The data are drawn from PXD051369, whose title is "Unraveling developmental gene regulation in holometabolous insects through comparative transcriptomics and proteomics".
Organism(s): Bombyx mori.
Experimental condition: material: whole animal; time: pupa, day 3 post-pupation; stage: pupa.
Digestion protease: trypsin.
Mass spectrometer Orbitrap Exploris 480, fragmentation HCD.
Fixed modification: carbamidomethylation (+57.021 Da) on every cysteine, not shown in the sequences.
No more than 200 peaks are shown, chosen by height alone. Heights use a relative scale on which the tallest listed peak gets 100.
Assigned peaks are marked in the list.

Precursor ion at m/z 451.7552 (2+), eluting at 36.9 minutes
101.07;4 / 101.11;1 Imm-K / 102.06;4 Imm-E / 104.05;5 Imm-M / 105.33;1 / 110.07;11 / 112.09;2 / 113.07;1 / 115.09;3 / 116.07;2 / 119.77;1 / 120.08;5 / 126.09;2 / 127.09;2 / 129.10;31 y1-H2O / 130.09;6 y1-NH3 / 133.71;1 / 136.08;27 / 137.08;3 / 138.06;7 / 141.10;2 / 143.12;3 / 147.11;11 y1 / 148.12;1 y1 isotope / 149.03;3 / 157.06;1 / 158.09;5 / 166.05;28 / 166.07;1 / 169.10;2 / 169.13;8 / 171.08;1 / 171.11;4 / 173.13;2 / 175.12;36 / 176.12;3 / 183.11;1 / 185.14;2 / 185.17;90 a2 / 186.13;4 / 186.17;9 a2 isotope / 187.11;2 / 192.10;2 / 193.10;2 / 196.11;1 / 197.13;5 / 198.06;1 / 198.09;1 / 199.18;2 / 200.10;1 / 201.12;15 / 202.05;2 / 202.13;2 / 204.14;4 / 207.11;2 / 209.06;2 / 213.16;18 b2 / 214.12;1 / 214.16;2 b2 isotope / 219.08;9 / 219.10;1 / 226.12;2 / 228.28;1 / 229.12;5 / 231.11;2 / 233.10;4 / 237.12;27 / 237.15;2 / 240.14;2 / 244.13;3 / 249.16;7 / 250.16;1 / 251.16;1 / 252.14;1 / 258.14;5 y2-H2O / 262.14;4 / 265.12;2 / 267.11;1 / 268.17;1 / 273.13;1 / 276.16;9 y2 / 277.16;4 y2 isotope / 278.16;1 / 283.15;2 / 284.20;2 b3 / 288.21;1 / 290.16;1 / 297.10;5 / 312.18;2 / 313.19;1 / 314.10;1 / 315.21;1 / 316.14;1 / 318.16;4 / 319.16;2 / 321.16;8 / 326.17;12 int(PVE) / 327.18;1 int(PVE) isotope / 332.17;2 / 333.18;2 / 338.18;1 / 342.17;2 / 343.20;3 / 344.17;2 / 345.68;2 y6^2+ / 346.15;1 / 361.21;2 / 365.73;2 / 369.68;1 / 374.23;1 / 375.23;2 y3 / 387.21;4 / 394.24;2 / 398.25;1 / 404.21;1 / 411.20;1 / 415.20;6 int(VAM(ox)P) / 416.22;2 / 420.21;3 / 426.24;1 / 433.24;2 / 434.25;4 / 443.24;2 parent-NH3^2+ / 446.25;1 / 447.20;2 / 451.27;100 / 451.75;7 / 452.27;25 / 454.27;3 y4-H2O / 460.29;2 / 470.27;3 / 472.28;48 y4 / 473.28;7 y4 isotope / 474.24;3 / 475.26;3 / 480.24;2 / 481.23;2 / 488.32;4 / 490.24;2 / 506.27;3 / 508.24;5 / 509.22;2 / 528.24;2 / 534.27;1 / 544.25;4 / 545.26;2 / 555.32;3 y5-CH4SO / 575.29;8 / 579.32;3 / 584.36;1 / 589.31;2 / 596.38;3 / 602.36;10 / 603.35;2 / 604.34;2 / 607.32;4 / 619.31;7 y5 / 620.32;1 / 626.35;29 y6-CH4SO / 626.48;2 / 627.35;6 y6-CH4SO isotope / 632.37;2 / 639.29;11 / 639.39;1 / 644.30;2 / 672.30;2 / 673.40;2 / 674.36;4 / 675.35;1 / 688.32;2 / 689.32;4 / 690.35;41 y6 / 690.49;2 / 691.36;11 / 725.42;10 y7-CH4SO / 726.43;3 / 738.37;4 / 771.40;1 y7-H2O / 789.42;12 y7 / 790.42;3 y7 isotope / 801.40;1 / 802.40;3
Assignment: LVAM(ox)PVEK [99%]
Calculated mass: 901.4943 Da
Precursor mass error: +1.7 ppm
Intensity explained: 38%
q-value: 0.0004
Protein match: Carboxylic ester hydrolase (JHE, Q8WSJ5)
Protein positions: 294-301
Organism: Bombyx mori
Observed mass: 901.496 Da
Stretches of unproven order: none